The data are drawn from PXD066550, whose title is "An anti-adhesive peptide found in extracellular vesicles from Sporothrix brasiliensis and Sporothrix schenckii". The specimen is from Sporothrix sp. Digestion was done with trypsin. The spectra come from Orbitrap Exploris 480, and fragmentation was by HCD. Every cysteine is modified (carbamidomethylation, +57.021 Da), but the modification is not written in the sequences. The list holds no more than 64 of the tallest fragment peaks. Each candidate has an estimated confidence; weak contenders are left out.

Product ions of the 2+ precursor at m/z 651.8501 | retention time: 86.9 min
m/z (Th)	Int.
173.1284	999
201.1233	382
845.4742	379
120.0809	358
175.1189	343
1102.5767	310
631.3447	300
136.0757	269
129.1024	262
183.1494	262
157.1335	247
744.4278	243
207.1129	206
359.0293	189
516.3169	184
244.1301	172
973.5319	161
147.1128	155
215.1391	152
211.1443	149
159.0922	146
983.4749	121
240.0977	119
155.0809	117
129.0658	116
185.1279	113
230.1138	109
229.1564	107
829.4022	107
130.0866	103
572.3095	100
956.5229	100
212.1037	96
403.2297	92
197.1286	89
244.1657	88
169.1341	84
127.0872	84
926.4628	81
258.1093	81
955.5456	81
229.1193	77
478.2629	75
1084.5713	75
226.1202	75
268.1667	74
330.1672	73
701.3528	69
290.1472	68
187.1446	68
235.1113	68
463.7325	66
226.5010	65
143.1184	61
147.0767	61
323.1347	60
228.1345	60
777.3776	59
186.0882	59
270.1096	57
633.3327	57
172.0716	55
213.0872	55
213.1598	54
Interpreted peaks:
a2	173.1284
b2	201.1233
y7	845.4742
y1	175.1189
y9	1102.5767
y5	631.3447
y6	744.4278
y4	516.3169
y8	973.5319
int. TL	215.1391
int. EQ-H2O	240.0977
int. QT	230.1138
int. QT-H2O	212.1037
y3	403.2297
int. TL-H2O	197.1286
int. EQ	258.1093
int. LD	229.1193
y8-H2O^2+	478.2629
y9-H2O	1084.5713
b3	330.1672
y2	290.1472
int. TL-CO	187.1446
Interpretation: SIEQTLDLLDR, very high
Mods: none | Elemental formula: C55H95N15O21 | Calculated monoisotopic mass: 1301.6827 Da | Precursor mass error: +2.3 ppm | Bond coverage: 9 of 10 | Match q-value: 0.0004 | Measured neutral mass: 1301.686 Da